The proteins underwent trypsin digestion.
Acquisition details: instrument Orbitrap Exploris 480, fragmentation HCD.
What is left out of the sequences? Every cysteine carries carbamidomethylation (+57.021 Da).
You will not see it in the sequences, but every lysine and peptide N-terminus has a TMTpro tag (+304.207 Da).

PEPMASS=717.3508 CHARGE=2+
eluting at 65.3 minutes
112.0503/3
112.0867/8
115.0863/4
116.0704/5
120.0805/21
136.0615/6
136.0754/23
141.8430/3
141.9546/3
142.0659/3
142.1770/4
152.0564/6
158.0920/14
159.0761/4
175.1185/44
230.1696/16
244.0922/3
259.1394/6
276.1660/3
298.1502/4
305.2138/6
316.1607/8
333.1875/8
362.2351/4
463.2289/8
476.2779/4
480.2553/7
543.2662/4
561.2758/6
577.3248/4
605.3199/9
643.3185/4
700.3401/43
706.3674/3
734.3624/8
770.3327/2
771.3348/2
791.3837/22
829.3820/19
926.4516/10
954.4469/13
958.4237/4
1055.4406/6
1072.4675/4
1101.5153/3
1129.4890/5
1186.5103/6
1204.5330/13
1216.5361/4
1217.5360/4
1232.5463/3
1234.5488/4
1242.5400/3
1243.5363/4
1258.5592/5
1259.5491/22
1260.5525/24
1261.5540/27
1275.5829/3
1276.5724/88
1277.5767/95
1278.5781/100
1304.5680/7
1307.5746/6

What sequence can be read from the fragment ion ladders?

The 2+ precursor ion, m/z 717.3508, has neutral mass 1432.687 Da.

The y series goes from the C-terminus, and its starting value is water plus a proton (19.018):
y1 175.1185: +156.1007 = R
y2 276.1660: +101.0475 = T
y3 333.1875: +57.0215 = G
y4 480.2553: +147.0678 = F
y5 643.3185: +163.0632 = Y
y6 700.3401: +57.0216 = G
y7 829.3820: +129.0419 = E
y8 958.4237: +129.0417 = E
y9 1072.4675: +114.0438 = N
Final y -> MH+: 361.23 = G with the terminal +304.21

b-ion series, N-terminus onward, starting at 1.007 (a proton):
b1 362.2351: +361.2278 = G with the terminal +304.21
b2 476.2779: +114.0428 = N
b3 605.3199: +129.0420 = E
b4 734.3624: +129.0425 = E
b5 791.3837: +57.0213 = G
b6 954.4469: +163.0632 = Y
b7 1101.5153: +147.0684 = F
The gap from the last b ion to the whole peptide (MH+, less water) is 314.17, which corresponds to an open gap

Record: peptide GNEEGYFGTR, matched; mass 1432.691 Da, calculated.

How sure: confident
Marked peaks: 175.1185 [y1], 276.1660 [y2], 333.1875 [y3], 480.2553 [y4], 643.3185 [y5], 700.3401 [y6], 829.3820 [y7], 958.4237 [y8], 1072.4675 [y9], 362.2351 [b1], 476.2779 [b2], 605.3199 [b3], 734.3624 [b4], 791.3837 [b5], 954.4469 [b6], 1101.5153 [b7], 158.0920 [y1-17], 259.1394 [y2-17], 316.1607 [y3-17], 463.2289 [y4-17], 1055.4406 [y9-17], 577.3248 [a3], 706.3674 [a4], 926.4516 [a6], 112.0867 [immonium R-17], 120.0805 [immonium F], 136.0754 [immonium Y], 305.2138 [tag ion]